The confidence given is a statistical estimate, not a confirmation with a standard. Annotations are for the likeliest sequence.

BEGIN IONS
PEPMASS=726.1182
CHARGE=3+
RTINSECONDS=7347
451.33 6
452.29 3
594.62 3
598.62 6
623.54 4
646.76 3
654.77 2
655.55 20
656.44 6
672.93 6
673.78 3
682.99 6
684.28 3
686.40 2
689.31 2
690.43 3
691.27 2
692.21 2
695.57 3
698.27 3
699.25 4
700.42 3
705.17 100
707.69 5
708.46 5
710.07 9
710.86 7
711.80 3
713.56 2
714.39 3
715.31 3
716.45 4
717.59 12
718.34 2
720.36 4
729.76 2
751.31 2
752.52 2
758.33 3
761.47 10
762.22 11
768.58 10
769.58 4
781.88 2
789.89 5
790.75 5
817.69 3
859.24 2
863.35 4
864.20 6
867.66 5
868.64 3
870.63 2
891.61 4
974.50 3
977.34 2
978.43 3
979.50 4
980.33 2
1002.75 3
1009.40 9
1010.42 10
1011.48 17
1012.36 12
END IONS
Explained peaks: 705.17 is b7 2+, 655.55 is y3 or b6 2+, 768.58 is y4, 761.47 is b8 2+, 451.33 is y1, 769.58 is y4 iso1
Proposed peptide: (tmtpro)-M(ox)K(tmtpro)PNTLVLGFK(tmtpro) - 99%
Mods: a TMTpro tag on the N-terminus, oxidation on M1, a TMTpro tag on K2 and a TMTpro tag on K11; Molecular formula: C82[13C]21H173N17[15N]6O24S; Calculated mass: 2175.3271 Da; Precursor error: +2.6 ppm; Explained intensity: 37%; Backbone bonds with an ion: 3 of 10; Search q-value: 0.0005; From protein: Solute carrier family 12 member 2 (SLC12A2, P55011); Species: Homo sapiens; Observed mass: 2175.333 Da; Residues the ladder does not order: M1-V7, G9-F10

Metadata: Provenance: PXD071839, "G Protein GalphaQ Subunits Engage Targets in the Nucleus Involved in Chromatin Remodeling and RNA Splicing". Sample source (organism): Homo sapiens. Experimental condition: strain: HEK293A; material: cells; extract: streptavidin pulldown of biotinylated proteins; multiplexed conditions: Galphaq(Q209L)-TurboID, Galphaq(wild type)-TurboID, TurboID-CaaX control. The protein sample was treated with trypsin for digestion. Acquired on Orbitrap Fusion with CID. Fragment m/z values are accurate only to about 0.5.